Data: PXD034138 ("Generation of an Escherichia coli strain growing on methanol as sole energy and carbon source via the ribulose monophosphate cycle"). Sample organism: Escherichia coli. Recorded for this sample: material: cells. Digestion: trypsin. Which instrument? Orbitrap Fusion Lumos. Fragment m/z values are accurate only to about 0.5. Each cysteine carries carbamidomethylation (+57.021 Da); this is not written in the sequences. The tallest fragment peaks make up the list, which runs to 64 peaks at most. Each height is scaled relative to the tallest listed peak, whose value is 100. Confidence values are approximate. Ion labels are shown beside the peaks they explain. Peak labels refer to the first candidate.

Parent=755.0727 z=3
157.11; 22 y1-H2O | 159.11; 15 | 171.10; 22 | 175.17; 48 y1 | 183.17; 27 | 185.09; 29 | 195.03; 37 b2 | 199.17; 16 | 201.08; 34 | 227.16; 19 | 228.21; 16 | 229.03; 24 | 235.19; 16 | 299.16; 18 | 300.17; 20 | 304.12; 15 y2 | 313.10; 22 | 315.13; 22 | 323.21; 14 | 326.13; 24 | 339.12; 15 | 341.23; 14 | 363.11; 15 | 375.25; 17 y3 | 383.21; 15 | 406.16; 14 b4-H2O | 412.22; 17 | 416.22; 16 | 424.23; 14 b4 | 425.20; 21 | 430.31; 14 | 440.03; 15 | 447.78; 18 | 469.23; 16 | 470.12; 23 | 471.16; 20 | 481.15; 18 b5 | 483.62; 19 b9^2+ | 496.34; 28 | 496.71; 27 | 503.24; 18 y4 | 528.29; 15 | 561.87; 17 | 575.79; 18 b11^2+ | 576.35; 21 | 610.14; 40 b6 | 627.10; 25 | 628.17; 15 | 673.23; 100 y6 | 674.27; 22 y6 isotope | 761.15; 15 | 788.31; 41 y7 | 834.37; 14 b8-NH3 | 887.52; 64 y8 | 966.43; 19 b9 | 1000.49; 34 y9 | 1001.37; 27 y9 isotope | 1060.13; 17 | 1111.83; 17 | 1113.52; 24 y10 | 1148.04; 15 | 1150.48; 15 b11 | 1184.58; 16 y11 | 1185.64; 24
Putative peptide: HGTQGEKLDLALLVDGLQAER
Certainty: 0.99
Modified residues: none | Chemical formula: C97H163N29O33 | Mass error: -0.2 ppm | Bond coverage: 15 of 20 | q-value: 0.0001 | Protein match: Sulfate adenylyltransferase subunit 1 (cysN, Q8X7X7) | Position in protein: 69-89 | Organism: Escherichia coli | Measured neutral mass: 2262.196 Da